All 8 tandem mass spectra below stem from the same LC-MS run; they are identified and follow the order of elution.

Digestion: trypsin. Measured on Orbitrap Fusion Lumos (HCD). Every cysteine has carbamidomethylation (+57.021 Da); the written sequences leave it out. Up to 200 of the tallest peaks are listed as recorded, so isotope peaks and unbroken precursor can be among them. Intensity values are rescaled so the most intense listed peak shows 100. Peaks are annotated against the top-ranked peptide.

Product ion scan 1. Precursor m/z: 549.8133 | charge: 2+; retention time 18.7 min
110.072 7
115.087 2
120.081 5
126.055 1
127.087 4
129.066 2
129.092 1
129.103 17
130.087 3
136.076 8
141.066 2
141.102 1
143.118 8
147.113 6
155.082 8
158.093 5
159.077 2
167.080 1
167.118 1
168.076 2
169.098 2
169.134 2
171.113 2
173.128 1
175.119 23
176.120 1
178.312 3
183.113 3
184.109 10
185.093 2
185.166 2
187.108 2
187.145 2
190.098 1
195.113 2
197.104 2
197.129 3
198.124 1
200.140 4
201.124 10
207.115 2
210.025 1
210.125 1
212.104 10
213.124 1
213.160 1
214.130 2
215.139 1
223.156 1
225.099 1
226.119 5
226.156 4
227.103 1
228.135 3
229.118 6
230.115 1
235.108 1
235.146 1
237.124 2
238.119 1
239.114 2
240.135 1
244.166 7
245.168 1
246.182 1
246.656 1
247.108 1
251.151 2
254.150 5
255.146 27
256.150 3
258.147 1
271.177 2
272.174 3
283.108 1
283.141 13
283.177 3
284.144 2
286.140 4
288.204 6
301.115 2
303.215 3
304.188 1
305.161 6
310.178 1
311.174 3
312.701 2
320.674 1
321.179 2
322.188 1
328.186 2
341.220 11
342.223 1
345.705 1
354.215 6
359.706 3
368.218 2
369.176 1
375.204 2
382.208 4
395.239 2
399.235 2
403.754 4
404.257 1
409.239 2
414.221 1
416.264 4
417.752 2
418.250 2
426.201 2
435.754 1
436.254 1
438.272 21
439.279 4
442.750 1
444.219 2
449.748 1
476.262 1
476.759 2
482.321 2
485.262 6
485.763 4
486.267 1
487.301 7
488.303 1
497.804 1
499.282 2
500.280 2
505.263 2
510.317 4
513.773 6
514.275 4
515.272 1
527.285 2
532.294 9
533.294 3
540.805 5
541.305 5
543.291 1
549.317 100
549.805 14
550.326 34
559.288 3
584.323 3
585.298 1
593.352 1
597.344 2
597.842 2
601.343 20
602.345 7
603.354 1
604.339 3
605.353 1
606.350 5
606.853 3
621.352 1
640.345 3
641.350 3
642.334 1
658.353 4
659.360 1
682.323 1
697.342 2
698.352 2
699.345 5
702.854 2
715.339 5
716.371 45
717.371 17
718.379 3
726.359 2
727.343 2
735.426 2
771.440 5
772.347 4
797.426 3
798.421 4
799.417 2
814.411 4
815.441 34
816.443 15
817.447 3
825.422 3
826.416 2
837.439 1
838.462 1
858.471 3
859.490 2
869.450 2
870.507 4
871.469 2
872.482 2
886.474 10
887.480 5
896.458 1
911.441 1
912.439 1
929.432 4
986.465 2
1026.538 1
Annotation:
| m/z | ion |
|---|---|
| 110.072 | immonium H |
| 129.103 | y1-H2O |
| 130.087 | y1-NH3 |
| 147.113 | y1 |
| 201.124 | a2 |
| 229.118 | b2 |
| 310.178 | b3-H2O |
| 320.674 | y6-H2O++ |
| 321.179 | y3 |
| 328.186 | b3 |
| 435.754 | y8++ |
| 436.254 | y8++ isotope |
| 476.759 | b9++ |
| 540.805 | parent-H2O++ |
| 541.305 | parent-H2O++ isotope |
| 559.288 | y5 |
| 640.345 | y6-H2O |
| 658.353 | y6 |
| 659.360 | y6 isotope |
| 771.440 | y7 |
| 870.507 | y8 |
Potential peptides: {"DIVLVTHSSK": "fairly confident"}
Probably mixed in: GRPKAPQVYTIPPPK (3+), giving b2 214.130, y2 244.166, y3 341.220, y4 438.272, b4 439.279, b5 510.317, b7 735.426

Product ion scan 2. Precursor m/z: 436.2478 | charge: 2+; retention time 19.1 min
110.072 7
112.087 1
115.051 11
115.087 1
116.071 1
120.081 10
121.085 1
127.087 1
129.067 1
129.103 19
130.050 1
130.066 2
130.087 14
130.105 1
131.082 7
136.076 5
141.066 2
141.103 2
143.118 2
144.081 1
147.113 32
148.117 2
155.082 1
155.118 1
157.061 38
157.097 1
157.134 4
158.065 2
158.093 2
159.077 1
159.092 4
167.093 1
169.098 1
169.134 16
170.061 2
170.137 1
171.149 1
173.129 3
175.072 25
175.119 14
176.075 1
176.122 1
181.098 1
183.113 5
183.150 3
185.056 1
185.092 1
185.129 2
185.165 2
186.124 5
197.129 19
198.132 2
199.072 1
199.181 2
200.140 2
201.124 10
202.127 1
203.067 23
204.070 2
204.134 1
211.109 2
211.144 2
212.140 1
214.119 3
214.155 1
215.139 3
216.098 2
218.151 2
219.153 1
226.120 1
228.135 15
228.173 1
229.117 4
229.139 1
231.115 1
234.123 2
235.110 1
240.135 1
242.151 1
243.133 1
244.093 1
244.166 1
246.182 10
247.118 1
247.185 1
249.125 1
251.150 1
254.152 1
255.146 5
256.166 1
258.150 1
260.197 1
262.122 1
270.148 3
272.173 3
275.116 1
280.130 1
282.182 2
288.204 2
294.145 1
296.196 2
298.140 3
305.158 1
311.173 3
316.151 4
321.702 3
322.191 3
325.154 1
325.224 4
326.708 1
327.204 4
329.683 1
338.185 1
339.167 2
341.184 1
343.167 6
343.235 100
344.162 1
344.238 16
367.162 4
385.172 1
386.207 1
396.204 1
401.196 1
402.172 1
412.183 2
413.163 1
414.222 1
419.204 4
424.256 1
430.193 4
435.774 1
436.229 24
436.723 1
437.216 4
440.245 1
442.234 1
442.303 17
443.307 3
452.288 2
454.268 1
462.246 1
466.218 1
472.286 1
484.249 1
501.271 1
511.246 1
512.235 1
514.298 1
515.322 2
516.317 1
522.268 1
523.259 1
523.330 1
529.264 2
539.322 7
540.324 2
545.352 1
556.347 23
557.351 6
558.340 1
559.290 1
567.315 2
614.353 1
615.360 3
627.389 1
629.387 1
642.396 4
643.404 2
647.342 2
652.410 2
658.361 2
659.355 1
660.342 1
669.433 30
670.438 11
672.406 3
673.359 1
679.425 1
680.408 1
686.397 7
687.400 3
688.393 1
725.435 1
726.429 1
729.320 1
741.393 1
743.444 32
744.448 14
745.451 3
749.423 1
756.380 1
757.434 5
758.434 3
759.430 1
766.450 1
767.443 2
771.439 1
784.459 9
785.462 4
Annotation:
| m/z | ion |
|---|---|
| 129.103 | y1-H2O |
| 130.087 | y1-NH3 |
| 147.113 | y1 |
| 148.117 | y1 isotope |
| 169.134 | internal VP-CO |
| 170.137 | internal VP-CO isotope |
| 175.072 | a2 |
| 176.075 | a2 isotope |
| 185.056 | b2-H2O |
| 186.124 | internal NV-CO |
| 197.129 | internal VP |
| 198.132 | internal VP isotope |
| 200.140 | internal LN-CO |
| 201.124 | internal DL-CO |
| 202.127 | internal DL-CO isotope |
| 203.067 | b2 |
| 204.070 | b2 isotope |
| 214.119 | internal NV |
| 228.135 | internal LN |
| 228.173 | y2-H2O |
| 229.117 | internal DL |
| 229.139 | internal LN isotope |
| 246.182 | y2 |
| 247.185 | y2 isotope |
| 296.196 | internal VPV |
| 298.140 | b3-H2O |
| 311.173 | internal NVP |
| 316.151 | b3 |
| 325.224 | y3-H2O |
| 326.708 | y6-NH3++ |
| 327.204 | internal LNV |
| 343.235 | y3 |
| 344.238 | y3 isotope |
| 412.183 | b4-H2O |
| 413.163 | b4-NH3 |
| 424.256 | internal LNVP |
| 430.193 | b4 |
| 442.234 | internal DLNV |
| 442.303 | y4 |
| 443.307 | y4 isotope |
| 501.271 | a5 |
| 512.235 | b5-NH3 |
| 529.264 | b5 |
| 539.322 | y5-NH3 |
| 540.324 | y5-NH3 isotope |
| 556.347 | y5 |
| 557.351 | y5 isotope |
| 652.410 | y6-NH3 |
| 669.433 | y6 |
| 670.438 | y6 isotope |
| 766.450 | y7-H2O |
| 784.459 | y7 |
| 785.462 | y7 isotope |
Potential peptides: {"SDLNVPVK": "confident"}

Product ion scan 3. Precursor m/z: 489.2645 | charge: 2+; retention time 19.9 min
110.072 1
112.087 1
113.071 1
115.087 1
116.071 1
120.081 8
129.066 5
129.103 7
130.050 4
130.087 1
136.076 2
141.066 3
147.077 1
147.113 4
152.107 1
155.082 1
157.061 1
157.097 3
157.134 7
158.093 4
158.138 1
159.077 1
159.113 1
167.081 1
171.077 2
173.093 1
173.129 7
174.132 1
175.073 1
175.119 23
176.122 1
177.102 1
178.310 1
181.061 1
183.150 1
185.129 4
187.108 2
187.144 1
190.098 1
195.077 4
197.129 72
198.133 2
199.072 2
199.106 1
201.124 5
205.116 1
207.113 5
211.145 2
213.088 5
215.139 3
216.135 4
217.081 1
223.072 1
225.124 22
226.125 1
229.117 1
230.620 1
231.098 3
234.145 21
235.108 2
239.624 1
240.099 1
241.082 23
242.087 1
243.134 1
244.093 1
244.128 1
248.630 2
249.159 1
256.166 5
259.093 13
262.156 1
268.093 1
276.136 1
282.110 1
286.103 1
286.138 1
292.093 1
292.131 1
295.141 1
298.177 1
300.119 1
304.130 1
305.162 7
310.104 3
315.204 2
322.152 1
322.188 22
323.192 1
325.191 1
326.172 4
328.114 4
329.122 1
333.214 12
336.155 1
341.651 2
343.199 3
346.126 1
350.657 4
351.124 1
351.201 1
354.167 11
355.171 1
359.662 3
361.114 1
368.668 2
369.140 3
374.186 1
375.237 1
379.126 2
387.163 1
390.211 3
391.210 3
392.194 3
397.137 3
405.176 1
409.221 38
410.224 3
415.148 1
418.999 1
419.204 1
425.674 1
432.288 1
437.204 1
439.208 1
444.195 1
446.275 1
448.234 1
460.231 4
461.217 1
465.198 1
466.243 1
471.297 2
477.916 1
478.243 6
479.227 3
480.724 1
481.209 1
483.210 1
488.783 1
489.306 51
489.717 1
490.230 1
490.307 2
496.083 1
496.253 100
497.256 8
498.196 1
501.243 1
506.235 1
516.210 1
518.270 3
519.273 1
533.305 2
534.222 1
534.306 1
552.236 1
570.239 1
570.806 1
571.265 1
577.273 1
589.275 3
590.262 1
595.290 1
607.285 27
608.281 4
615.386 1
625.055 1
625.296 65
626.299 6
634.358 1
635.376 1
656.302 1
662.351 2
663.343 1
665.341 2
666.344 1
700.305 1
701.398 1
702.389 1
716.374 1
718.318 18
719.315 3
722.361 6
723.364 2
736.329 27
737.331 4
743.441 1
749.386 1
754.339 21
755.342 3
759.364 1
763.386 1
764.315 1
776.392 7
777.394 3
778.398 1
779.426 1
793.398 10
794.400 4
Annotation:
| m/z | ion |
|---|---|
| 112.087 | immonium R-NH3 |
| 120.081 | immonium F |
| 157.134 | a2 |
| 158.093 | y1-NH3 |
| 158.138 | a2 isotope |
| 175.119 | y1 |
| 176.122 | y1 isotope |
| 185.129 | b2 |
| 256.166 | b3 |
| 390.211 | y4 |
| 501.243 | y5-NH3 |
| 518.270 | y5 |
| 519.273 | y5 isotope |
| 665.341 | y6 |
| 666.344 | y6 isotope |
| 722.361 | y7 |
| 723.364 | y7 isotope |
| 793.398 | y8 |
| 794.400 | y8 isotope |
Potential peptides: {"ALAGFQGTGR": "fairly confident"}

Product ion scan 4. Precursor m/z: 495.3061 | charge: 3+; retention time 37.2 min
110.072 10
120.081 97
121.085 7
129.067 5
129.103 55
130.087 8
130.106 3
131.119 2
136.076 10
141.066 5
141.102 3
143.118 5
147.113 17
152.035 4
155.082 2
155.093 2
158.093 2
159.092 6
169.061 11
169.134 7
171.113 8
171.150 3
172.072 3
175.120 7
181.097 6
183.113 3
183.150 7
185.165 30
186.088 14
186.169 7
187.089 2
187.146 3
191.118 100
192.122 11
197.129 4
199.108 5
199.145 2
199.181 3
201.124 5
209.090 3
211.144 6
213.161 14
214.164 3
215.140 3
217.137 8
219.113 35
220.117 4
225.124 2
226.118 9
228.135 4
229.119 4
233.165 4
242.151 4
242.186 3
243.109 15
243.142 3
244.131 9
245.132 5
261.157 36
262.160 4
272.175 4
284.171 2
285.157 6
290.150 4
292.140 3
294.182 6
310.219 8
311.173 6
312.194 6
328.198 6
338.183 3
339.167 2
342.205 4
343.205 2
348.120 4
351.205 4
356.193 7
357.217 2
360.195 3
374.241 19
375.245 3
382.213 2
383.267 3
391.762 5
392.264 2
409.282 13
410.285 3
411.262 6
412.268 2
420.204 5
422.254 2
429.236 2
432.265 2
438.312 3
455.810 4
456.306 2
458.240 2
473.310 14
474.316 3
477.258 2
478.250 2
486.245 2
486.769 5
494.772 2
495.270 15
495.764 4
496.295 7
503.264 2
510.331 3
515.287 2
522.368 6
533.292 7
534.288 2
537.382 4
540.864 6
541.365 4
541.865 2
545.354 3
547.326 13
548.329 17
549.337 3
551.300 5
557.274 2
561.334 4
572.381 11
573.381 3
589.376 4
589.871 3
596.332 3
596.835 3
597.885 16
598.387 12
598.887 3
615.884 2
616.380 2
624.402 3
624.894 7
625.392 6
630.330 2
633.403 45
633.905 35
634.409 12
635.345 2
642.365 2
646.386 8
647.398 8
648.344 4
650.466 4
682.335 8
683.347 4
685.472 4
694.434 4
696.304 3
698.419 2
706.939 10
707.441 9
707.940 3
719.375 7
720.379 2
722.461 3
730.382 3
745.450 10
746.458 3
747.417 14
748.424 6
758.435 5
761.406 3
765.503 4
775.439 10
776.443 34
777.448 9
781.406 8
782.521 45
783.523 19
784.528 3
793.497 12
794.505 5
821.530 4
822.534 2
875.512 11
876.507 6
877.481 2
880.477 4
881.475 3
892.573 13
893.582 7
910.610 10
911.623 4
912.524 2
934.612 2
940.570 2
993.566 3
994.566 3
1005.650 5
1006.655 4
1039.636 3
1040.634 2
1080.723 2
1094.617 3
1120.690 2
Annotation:
| m/z | ion |
|---|---|
| 120.081 | immonium F |
| 121.085 | immonium F isotope |
| 129.103 | y1-H2O |
| 130.087 | y1-NH3 |
| 130.106 | y1-H2O isotope |
| 143.118 | internal GL-CO |
| 147.113 | y1 |
| 158.093 | internal AN-CO |
| 171.113 | internal GL |
| 171.150 | internal VV-CO |
| 172.072 | internal NG |
| 183.150 | internal PI-CO |
| 185.165 | internal IV-CO |
| 186.088 | internal AN |
| 186.169 | internal IV-CO isotope |
| 187.089 | internal AN isotope |
| 191.118 | a2 |
| 192.122 | a2 isotope |
| 199.145 | internal VV |
| 211.144 | internal PI |
| 213.161 | internal IV |
| 214.164 | internal IV isotope |
| 219.113 | b2 |
| 220.117 | b2 isotope |
| 228.135 | internal IN |
| 242.186 | internal LK |
| 243.109 | internal ANG |
| 244.131 | y2-NH3 |
| 261.157 | y2 |
| 262.160 | y2 isotope |
| 285.157 | internal NGL |
| 290.150 | b3 |
| 356.193 | internal ANGL |
| 357.217 | y3-NH3 |
| 374.241 | y3 |
| 375.245 | y3 isotope |
| 391.762 | y7++ |
| 392.264 | y7++ isotope |
| 409.282 | internal PIVV |
| 410.285 | internal PIVV isotope |
| 438.312 | internal KPIV |
| 455.810 | y8++ |
| 473.310 | y4 |
| 474.316 | y4 isotope |
| 522.368 | internal PIVVI |
| 540.864 | y10++ |
| 541.365 | y10++ isotope |
| 541.865 | y10++ 2nd isotope |
| 547.326 | b11-NH3++ |
| 557.274 | b6-NH3 |
| 572.381 | y5 |
| 573.381 | y5 isotope |
| 589.376 | y11-NH3++ |
| 597.885 | y11++ |
| 598.387 | y11++ isotope |
| 598.887 | y11++ 2nd isotope |
| 624.894 | y12-NH3++ |
| 625.392 | y12-NH3++ isotope |
| 633.403 | y12++ |
| 633.905 | y12++ isotope |
| 634.409 | y12++ 2nd isotope |
| 698.419 | y13-NH3++ |
| 706.939 | y13++ |
| 707.441 | y13++ isotope |
| 707.940 | y13++ 2nd isotope |
| 782.521 | y7 |
| 783.523 | y7 isotope |
| 784.528 | y7 2nd isotope |
| 910.610 | y8 |
| 1080.723 | y10 |
Potential peptides: {"AFANGLKPIVVINK": "confident"}

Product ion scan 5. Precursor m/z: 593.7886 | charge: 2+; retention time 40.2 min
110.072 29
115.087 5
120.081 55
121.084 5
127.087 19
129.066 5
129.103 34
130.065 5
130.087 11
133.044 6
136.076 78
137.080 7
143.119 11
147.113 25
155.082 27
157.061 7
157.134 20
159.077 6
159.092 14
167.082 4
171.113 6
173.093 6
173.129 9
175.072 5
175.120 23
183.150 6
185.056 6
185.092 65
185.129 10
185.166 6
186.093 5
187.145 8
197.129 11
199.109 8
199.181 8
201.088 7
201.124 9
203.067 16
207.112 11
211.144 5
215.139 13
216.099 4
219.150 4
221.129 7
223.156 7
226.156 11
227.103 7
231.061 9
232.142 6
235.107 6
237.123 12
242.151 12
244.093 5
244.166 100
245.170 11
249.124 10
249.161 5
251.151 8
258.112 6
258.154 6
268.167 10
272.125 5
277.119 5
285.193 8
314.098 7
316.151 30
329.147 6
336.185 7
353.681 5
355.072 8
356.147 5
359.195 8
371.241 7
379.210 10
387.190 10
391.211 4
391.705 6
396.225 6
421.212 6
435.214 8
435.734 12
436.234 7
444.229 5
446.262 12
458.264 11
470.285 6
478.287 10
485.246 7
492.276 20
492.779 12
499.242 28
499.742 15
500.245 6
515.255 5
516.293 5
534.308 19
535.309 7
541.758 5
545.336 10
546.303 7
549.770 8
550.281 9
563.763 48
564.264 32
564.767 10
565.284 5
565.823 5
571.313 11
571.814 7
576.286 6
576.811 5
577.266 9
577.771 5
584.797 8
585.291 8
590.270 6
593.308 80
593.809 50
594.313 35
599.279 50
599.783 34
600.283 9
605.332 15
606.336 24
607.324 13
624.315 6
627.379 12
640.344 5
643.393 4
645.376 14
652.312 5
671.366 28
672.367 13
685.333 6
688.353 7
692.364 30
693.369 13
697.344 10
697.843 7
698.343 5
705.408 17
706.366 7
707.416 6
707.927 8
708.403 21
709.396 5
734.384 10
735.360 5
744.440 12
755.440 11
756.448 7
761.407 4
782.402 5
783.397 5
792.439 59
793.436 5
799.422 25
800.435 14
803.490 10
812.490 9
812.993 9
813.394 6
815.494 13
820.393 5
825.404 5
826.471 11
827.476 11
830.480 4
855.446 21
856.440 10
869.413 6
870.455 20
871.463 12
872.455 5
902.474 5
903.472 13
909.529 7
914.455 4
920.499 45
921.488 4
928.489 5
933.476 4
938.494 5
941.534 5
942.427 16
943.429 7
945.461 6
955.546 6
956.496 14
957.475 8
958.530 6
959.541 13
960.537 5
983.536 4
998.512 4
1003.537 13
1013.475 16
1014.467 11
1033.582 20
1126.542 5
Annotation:
| m/z | ion |
|---|---|
| 120.081 | immonium F |
| 121.084 | immonium F isotope |
| 129.103 | y1-H2O |
| 130.087 | y1-NH3 |
| 136.076 | immonium Y |
| 137.080 | immonium Y isotope |
| 147.113 | y1 |
| 203.067 | a2 |
| 231.061 | b2 |
| 314.098 | b3-H2O |
| 446.262 | y4 |
| 545.336 | y5 |
| 708.403 | y6 |
| 855.446 | y7 |
| 938.494 | y8-H2O |
| 956.496 | y8 |
Potential peptides: {"DDTFYVGLEK": "confident"}

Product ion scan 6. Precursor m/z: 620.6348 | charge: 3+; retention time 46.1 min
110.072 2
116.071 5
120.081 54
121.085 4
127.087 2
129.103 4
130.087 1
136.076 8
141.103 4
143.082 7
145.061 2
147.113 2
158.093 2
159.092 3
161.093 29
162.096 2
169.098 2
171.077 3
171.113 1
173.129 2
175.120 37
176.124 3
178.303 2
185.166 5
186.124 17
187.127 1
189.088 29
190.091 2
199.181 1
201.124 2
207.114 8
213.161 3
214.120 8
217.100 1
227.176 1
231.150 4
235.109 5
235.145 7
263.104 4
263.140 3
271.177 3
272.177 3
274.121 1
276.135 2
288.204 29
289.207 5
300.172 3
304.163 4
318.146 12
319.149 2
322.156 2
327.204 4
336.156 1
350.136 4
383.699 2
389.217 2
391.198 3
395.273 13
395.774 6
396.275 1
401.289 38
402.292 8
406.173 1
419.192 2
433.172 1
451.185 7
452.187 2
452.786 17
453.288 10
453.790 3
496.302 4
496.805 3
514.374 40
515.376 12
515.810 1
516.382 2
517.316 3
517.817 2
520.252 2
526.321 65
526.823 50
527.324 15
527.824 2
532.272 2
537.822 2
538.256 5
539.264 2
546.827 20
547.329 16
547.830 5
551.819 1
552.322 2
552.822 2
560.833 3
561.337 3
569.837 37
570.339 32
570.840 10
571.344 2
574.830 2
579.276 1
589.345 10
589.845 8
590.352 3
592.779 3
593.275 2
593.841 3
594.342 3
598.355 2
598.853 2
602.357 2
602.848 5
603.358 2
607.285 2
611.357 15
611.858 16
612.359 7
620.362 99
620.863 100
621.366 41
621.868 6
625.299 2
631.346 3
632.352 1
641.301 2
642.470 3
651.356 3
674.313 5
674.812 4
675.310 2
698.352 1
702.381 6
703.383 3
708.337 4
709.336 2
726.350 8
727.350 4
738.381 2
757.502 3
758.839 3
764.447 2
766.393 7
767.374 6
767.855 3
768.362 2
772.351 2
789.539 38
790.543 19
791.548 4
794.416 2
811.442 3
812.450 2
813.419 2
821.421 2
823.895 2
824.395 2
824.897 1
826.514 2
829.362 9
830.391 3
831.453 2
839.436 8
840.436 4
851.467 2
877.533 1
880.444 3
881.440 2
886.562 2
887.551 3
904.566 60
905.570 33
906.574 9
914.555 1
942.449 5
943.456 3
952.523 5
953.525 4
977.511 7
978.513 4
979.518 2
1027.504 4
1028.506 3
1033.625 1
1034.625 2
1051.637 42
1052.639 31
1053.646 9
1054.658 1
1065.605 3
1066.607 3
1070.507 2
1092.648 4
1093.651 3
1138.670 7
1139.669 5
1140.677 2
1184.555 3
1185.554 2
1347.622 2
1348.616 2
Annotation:
| m/z | ion |
|---|---|
| 110.072 | immonium H |
| 136.076 | immonium Y |
| 158.093 | y1-NH3 |
| 159.092 | immonium W |
| 175.120 | y1 |
| 176.124 | y1 isotope |
| 186.124 | a2 |
| 187.127 | a2 isotope |
| 214.120 | b2 |
| 327.204 | b3 |
| 389.217 | y3 |
| 592.779 | y10++ |
| 641.301 | y5 |
| 674.313 | y11++ |
| 674.812 | y11++ isotope |
| 675.310 | y11++ 2nd isotope |
| 758.839 | y12-NH3++ |
| 772.351 | y6 |
| 823.895 | y13++ |
| 824.395 | y13++ isotope |
| 824.897 | y13++ 2nd isotope |
| 829.362 | y7 |
| 942.449 | y8 |
| 943.456 | y8 isotope |
| 1070.507 | y9 |
| 1184.555 | y10 |
| 1185.554 | y10 isotope |
| 1347.622 | y11 |
| 1348.616 | y11 isotope |
Potential peptides: {"NVLWYNQLGMHDVDR": "fairly confident"}

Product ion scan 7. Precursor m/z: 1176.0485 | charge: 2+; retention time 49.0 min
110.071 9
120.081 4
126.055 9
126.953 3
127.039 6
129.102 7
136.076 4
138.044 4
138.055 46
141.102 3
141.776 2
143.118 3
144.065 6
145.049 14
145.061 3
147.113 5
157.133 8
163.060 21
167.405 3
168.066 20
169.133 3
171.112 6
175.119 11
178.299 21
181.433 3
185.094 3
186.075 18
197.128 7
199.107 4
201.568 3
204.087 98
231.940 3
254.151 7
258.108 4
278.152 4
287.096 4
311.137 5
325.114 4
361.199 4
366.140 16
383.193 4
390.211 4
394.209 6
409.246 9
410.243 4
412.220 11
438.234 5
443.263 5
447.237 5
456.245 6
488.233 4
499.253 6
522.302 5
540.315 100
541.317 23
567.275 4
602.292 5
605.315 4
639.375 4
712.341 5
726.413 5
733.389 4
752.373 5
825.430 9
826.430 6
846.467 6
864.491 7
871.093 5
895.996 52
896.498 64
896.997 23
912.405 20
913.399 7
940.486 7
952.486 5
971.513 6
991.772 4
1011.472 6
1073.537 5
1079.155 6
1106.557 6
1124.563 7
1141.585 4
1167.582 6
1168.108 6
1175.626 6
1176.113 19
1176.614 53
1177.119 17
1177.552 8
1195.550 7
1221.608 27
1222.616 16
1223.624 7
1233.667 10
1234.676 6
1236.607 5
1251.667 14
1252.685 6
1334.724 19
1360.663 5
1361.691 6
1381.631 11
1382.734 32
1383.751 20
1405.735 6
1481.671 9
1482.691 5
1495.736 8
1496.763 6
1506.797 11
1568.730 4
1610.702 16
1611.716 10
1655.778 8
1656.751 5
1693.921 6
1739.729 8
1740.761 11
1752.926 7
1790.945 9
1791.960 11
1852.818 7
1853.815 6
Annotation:
| m/z | ion |
|---|---|
| 120.081 | immonium F |
| 143.118 | a2 |
| 171.112 | b2 |
| 175.119 | y1 |
| 447.237 | y5 |
| 499.253 | b5 |
| 602.292 | y12-H2O++ |
| 752.373 | y8 |
| 912.405 | y9 |
| 1011.472 | y10 |
| 1106.557 | y11-H2O |
| 1124.563 | y11 |
| 1221.608 | y12 |
| 1222.616 | y12 isotope |
| 1223.624 | y12 2nd isotope |
| 1381.631 | y13 |
| 1610.702 | y15 |
| 1611.716 | y15 isotope |
| 1739.729 | y16 |
| 1852.818 | y17 |
| 1853.815 | y17 isotope |
Potential peptides: {"AVEQALEDNCPLVCFSASGGAR": "fairly confident"}

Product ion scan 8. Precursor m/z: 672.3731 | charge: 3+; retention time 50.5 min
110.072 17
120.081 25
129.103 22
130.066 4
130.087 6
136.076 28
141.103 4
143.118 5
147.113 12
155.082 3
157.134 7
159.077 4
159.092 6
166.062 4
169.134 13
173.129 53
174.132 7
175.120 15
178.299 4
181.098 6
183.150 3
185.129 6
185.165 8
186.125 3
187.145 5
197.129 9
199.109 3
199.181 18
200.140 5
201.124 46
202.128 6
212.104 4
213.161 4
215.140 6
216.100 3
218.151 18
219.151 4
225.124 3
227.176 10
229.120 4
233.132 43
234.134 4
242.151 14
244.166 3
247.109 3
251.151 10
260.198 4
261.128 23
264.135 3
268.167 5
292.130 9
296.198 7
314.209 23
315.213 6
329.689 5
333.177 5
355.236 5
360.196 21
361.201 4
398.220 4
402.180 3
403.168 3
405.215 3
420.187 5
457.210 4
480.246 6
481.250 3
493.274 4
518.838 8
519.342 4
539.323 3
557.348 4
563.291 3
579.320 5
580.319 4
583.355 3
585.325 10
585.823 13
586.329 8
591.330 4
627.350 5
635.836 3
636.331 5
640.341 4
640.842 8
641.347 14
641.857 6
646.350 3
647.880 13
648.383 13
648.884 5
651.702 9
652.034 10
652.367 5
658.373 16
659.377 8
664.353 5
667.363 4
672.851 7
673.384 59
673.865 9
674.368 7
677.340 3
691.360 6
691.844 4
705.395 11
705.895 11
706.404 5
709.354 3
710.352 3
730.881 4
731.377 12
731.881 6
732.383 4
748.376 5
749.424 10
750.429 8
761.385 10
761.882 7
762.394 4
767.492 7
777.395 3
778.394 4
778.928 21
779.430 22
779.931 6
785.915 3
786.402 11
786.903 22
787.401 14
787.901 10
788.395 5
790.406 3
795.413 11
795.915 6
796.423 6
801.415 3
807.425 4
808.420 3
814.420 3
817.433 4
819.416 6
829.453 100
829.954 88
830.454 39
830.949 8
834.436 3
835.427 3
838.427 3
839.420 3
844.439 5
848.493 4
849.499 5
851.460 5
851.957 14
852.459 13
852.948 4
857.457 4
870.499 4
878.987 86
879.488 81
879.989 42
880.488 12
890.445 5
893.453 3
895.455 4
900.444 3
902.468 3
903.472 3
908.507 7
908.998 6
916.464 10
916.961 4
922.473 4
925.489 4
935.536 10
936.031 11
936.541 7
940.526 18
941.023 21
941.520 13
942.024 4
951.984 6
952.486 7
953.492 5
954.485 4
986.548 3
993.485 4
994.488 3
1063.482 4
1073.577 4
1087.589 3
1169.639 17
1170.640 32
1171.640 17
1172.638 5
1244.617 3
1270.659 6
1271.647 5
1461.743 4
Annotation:
| m/z | ion |
|---|---|
| 110.072 | immonium H |
| 120.081 | immonium F |
| 129.103 | y1-H2O |
| 130.087 | y1-NH3 |
| 136.076 | immonium Y |
| 147.113 | y1 |
| 173.129 | a2 |
| 174.132 | a2 isotope |
| 200.140 | y2-H2O |
| 201.124 | b2 |
| 202.128 | b2 isotope |
| 218.151 | y2 |
| 219.151 | y2 isotope |
| 296.198 | b3-H2O |
| 314.209 | b3 |
| 315.213 | b3 isotope |
| 333.177 | y3 |
| 355.236 | internal LLQ |
| 405.215 | internal LQY |
| 420.187 | internal QYQ |
| 480.246 | y4 |
| 481.250 | y4 isotope |
| 493.274 | y9++ |
| 579.320 | y5 |
| 585.325 | y11++ |
| 585.823 | y11++ isotope |
| 586.329 | y11++ 2nd isotope |
| 591.330 | internal PSHVAV |
| 640.341 | y12-H2O++ |
| 640.842 | y12-NH3++ |
| 730.881 | y13++ |
| 749.424 | y7 |
| 750.429 | y7 isotope |
| 785.915 | y14-H2O++ |
| 786.402 | y14-NH3++ |
| 829.453 | b7-NH3 |
| 830.454 | b7-NH3 isotope |
| 848.493 | y8 |
| 851.460 | y15++ |
| 1169.639 | y11 |
Potential peptides: {"SLLLQYQPSHVAVVFDAK": "confident"}